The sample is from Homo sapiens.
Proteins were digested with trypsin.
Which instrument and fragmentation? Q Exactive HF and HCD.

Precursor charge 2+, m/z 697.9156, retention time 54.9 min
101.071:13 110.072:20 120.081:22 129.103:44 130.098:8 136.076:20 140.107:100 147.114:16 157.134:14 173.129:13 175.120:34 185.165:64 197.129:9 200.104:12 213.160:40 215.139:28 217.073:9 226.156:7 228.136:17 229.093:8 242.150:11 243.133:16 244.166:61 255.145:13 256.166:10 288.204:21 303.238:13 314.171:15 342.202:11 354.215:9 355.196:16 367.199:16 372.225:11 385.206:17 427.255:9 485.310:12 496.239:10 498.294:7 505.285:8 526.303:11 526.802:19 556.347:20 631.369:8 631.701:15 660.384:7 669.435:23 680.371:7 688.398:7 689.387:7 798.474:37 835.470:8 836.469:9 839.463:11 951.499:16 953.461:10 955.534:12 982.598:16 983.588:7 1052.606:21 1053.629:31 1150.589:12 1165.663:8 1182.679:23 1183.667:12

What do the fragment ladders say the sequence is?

The precursor m/z of 697.9156 at charge 2+ translates to a neutral mass of 1393.817 Da.

y-ion series, C-terminus onward, starting at 19.018 (water plus a proton):
y1 147.114: +128.096 = K
y2 244.166: +97.052 = P
y3 372.225: +128.059 = Q
y4 485.310: +113.085 = L/I
y5 556.347: +71.037 = A
y6 669.435: +113.088 = L/I
y7 798.474: +129.039 = E
y? 982.598: +184.124 = a gap consistent with A + L/I
y? 1053.629: +71.031 = A
y? 1182.679: +129.050 = E
From the final y ion to the whole peptide (MH+): 212.14 = a gap consistent with L/I + V

b ladder (N-terminus first), start = proton (1.007):
b2 213.160: +212.153 = a gap consistent with L/I + V
b3 342.202: +129.042 = E

The steps fix (212.153 Da)EA(184.124 Da)ELALQPK, where a mass stands for residues that they leave open. Any L could be I.

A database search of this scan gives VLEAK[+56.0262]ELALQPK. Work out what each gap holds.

VL weighs 212.152, for the gap of 212.153.
K[+56.0262] weighs 184.121, for the gap of 184.124.
Whole peptide: calculated 1393.818 Da, measured 1393.817.

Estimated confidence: 0.90
Interpreted peaks:
147.11  y1
244.17  y2
372.23  y3
485.31  y4
556.35  y5
669.44  y6
798.47  y7
982.60  y8
1053.63  y9
1182.68  y10
213.16  b2
342.20  b3
129.10  y1-H2O
226.16  y2-H2O
354.22  y3-H2O
355.20  y3-NH3
1165.66  y10-NH3
185.17  a2
314.17  int. LEA
367.20  int. EAK[+56.0262]-H2O
385.21  int. EAK[+56.0262]
427.26  int. K[+56.0262]EL
498.29  int. LEAK[+56.0262]
101.07  Q immonium